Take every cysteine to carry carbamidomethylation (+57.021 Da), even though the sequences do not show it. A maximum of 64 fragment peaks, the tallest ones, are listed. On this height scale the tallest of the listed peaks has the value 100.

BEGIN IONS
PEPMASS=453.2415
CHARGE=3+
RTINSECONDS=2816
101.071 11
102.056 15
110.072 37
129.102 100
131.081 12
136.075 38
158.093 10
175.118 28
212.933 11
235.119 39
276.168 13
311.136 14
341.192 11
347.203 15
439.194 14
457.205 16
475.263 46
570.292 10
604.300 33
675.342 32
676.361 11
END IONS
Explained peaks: 175.12 = y1, 276.17 = y2, 347.20 = y3, 475.26 = y4, 604.30 = y5, 675.34 = y6, 457.21 = b4, 570.29 = b5, 158.09 = y1-NH3, 311.14 = b3-NH3, 439.19 = b4-H2O, 101.07 = a1, 102.06 = Imm-E
Ranking:
1. QAQEILAEQATR | 0.99
Modifications: none | Monoisotopic mass: 1356.6997 Da | Bond coverage: 8 of 11 | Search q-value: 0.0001 | Protein match: 30S ribosomal protein S2 (rpsB, A0ACD4B1K3) | Residues: 75-86

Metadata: Organism of origin: Microbacterium sp. Recorded for this sample: strain: Viu2A. Digestion protease: trypsin. Tandem mass spectra were obtained on Q Exactive HF.